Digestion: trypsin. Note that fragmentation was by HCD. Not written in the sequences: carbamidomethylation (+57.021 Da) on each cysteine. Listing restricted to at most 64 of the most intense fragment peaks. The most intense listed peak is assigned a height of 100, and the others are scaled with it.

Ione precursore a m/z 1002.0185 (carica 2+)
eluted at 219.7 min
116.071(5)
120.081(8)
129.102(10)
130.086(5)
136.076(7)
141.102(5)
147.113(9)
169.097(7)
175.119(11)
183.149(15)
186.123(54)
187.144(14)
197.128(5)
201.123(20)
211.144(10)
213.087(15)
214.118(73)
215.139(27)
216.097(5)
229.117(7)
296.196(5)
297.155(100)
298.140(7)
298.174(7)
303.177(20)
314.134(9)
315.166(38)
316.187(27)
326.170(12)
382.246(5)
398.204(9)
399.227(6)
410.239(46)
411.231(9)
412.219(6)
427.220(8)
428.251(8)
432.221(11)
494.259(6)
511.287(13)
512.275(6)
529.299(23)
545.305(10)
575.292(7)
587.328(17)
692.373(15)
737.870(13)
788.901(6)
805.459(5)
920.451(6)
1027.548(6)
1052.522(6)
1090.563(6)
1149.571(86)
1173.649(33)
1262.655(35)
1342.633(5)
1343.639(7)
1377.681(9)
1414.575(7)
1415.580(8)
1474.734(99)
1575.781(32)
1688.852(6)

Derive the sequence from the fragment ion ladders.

Converting the precursor at m/z 1002.0185 (2+) to neutral mass gives 2002.022 Da.

y fragments, read from the C-terminus, starting with one water and one proton (19.018):
y1 175.119: +156.101 = R
y2 303.177: +128.058 = Q
y3 432.221: +129.044 = E
y4 545.305: +113.084 = L/I
y5 692.373: +147.068 = F
y6 805.459: +113.086 = L/I
y8 1052.522: +247.063 = tentatively C(+57.02) + S, order unknown
y9 1149.571: +97.049 = P
y10 1262.655: +113.084 = L/I
y11 1377.681: +115.026 = D
y12 1474.734: +97.053 = P
y13 1575.781: +101.047 = T
y14 1688.852: +113.071 = L/I
Spacing between the final y ion and MH+: 314.18 = tentatively K + W, order unknown

The b ions, taken from the N-terminus, build up from a proton (1.007):
b2 214.118: +213.111 = tentatively G + R, or N + V, order unknown
b3 315.166: +101.048 = T
b4 428.251: +113.085 = L/I
b5 529.299: +101.048 = T

Putting the steps together: <213.111>TLTPDLP<247.063>LFLEQR. This is not a full sequence. I and L are not distinguished.

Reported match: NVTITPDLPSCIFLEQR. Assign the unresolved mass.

213.111 Da is NV, whose residues add up to 213.111.
247.063 Da is SC[+57.0215], whose residues add up to 247.063.
Total: 2002.019 Da calculated, 2002.022 Da from the precursor.

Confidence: 0.99
Peak annotations: b3-H2O at 297.155; y12 at 1474.734; y9 at 1149.571; b2 at 214.118; a2 at 186.123; b4-H2O at 410.239; b3 at 315.166; y10 at 1262.655; y13 at 1575.781; internal TI at 215.139; internal TIT at 316.187; b5 at 529.299; y2 at 303.177; internal VT at 201.123; internal LP-CO at 183.149; internal PD at 213.087; y5 at 692.373; internal TI-CO at 187.144; y12²⁺ at 737.870; b5-H2O at 511.287; internal PDL at 326.170; y1 at 175.119; y3 at 432.221; y4 at 545.305; internal LP at 211.144; internal TPD at 314.134; y11 at 1377.681; b4 at 428.251; imm(F) at 120.081; internal ITPD at 427.220; y9²⁺ at 575.292; internal DL at 229.117; internal LPS at 298.174; b3-NH3 at 298.140; y14 at 1688.852; b5-NH3 at 512.275; y8 at 1052.522; y6 at 805.459; internal TI-H2O at 197.128